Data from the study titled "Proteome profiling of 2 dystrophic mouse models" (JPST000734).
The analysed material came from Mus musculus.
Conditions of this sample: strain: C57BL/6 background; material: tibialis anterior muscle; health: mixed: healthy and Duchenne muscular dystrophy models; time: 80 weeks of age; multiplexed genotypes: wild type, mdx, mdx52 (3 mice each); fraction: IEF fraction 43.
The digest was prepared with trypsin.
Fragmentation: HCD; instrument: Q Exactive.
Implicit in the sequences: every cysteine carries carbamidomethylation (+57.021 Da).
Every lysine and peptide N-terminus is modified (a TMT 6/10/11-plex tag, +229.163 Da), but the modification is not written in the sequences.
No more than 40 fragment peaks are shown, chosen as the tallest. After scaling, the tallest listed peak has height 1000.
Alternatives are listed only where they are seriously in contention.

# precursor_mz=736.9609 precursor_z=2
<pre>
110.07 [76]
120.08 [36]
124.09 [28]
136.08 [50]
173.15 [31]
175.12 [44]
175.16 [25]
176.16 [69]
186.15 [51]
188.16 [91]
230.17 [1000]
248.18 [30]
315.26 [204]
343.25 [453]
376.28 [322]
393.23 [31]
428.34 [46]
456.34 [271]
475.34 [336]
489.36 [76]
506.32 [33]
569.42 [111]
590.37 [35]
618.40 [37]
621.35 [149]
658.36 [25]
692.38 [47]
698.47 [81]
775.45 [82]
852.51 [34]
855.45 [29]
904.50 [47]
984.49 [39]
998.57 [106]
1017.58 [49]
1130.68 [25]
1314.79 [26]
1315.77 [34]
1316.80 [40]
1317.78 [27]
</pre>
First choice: LLLEGGADVK (99%)
Formula: C61[13C]8H119N13[15N]2O19
Calculated mass: 1471.9016 Da
Error: +3.8 ppm
Backbone bonds with an ion: 7 of 9
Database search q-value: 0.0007
Taxon: Mus musculus
Measured neutral mass: 1471.907 Da
Residues the ladder does not order: G5-A7
Fragment assignments: 376.28 -> y1; 475.34 -> y2; 590.37 -> y3; 775.45 -> y6; 904.50 -> y7; 1017.58 -> y8; 343.25 -> b1; 456.34 -> b2; 569.42 -> b3; 698.47 -> b4; 998.57 -> b8; 315.26 -> a1; 428.34 -> a2; 230.17 -> intact tag